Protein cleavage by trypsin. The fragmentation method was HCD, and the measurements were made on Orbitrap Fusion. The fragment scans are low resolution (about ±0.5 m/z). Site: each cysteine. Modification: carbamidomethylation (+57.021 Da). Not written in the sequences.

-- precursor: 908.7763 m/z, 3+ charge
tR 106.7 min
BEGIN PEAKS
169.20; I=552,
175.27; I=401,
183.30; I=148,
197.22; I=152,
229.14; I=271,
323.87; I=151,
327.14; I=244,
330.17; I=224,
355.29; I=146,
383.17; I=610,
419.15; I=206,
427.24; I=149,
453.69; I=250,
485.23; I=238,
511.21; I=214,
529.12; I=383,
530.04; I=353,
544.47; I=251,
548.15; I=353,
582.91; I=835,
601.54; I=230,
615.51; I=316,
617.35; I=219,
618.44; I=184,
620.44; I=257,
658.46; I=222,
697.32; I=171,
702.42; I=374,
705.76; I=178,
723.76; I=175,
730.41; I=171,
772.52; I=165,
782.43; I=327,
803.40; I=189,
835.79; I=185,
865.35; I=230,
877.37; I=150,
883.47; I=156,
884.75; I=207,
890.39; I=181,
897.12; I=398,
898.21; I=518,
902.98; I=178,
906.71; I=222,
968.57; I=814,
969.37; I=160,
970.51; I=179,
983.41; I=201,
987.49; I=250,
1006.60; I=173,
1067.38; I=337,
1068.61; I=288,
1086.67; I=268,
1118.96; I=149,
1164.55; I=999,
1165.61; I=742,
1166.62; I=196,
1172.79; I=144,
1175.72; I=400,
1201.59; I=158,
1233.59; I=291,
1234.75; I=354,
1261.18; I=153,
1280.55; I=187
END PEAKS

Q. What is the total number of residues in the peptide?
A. 25 residues.

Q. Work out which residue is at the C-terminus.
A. Arginine [R].

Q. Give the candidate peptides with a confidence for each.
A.
1) IGTSEIDGMTVEVIDPVADYAELMR	0.99

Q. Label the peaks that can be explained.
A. y1 175.27 | y3 419.15 | y4 548.15 | y10^2 582.91 | b12^2 617.35 | y12^2 697.32 | b14^2 723.76 | y6 782.43 | y7 897.12 | precursor-18^3 902.98 | y8 968.57 | b10-18 987.49 | y9 1067.38 | y20^2 1118.96 | y10 1164.55 | y10+i 1165.61 | b12 1233.59